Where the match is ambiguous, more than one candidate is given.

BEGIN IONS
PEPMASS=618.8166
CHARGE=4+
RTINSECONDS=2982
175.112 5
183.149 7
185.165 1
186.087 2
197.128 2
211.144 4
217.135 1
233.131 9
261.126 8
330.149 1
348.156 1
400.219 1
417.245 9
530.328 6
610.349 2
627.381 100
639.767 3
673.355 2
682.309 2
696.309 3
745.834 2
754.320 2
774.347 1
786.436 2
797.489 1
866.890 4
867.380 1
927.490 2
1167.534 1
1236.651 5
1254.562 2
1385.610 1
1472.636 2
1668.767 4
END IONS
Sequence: M[Oxidation]LSMSNM[Oxidation]KHDAIVGQGIPIIER (low, 60%); else M[Oxidation]LSM[Oxidation]SNMKHDAIVGQGIPIIER (low, 40%)
Fragment ions (best match): int. IP-28 183.15, int. GQ 186.09, b2-64 197.13, int. IP 211.14, a2 233.13, b2 261.13, b3-18 330.15, b3 348.16, y3-17 400.22, y3 417.25, y4 530.33, y5-17 610.35, y5 627.38, b11^2 639.77, b12^2 696.31, b13^2 745.83, b14^2 774.35, y7 797.49, b16^2 866.89, b16-64 1668.77

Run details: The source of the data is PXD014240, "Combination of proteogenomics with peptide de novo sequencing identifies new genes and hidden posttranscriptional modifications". Sample source (organism): Sordaria macrospora. Proteolysis: trypsin.